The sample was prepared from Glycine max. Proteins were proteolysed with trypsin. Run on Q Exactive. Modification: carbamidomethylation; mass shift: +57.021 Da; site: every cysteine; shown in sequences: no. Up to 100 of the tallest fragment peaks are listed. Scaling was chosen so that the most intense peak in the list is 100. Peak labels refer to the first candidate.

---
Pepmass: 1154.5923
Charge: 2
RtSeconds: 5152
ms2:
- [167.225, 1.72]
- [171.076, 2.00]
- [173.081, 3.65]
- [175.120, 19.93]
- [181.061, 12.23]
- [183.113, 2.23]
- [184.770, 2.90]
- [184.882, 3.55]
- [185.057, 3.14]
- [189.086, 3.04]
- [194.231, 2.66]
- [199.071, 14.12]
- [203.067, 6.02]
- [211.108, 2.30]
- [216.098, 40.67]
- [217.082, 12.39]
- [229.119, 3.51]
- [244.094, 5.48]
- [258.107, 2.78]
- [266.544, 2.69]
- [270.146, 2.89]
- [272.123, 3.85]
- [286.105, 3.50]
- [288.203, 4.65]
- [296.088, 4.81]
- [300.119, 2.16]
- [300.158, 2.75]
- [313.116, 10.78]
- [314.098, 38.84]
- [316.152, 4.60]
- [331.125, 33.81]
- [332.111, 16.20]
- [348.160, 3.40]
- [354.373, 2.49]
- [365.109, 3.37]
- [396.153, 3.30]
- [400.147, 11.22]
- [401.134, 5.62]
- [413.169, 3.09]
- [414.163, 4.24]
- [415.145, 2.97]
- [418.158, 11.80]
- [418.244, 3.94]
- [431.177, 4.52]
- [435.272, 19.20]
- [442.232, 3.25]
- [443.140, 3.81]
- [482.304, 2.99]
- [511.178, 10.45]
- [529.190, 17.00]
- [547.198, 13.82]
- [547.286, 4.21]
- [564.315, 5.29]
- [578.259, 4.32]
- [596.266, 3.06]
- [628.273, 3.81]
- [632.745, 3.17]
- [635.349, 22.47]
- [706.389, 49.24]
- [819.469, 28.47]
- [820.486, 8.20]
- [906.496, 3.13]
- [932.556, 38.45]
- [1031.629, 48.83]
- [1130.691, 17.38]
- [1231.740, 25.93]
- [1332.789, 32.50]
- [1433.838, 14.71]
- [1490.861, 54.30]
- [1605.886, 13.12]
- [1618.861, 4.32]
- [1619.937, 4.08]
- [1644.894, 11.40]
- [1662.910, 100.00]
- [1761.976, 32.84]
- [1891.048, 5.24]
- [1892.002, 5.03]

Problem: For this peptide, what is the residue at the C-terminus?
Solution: Arginine, R.

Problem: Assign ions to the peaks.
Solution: 175.120 [y1]; 288.203 [y2]; 435.272 [y3]; 564.315 [y4]; 635.349 [y5]; 706.389 [y6]; 819.469 [y7]; 932.556 [y8]; 1031.629 [y9]; 1130.691 [y10]; 1231.740 [y11]; 1332.789 [y12]; 1433.838 [y13]; 1490.861 [y14]; 1605.886 [y15]; 1662.910 [y16]; 1761.976 [y17]; 216.098 [b2]; 331.125 [b3]; 418.158 [b4]; 547.198 [b5]; 418.244 [y3-NH3]; 547.286 [y4-NH3]; 1644.894 [y16-H2O]; 199.071 [b2-NH3]; 313.116 [b3-H2O]; 314.098 [b3-NH3]; 400.147 [b4-H2O]; 401.134 [b4-NH3]; 529.190 [b5-H2O]; 185.057 [int. DS-H2O]; 189.086 [int. SE-CO]; 203.067 [int. DS]; 211.108 [int. EV-H2O]; 217.082 [int. SE]; 229.119 [int. EV]; 244.094 [int. QD]; 272.123 [int. VGD]; 316.152 [int. SEV]; 332.111 [int. DSE]; 431.177 [int. DSEV]

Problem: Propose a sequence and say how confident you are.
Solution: SQDSEVGDGTTTVVLLAAEFLR
Reliability: firm, 99%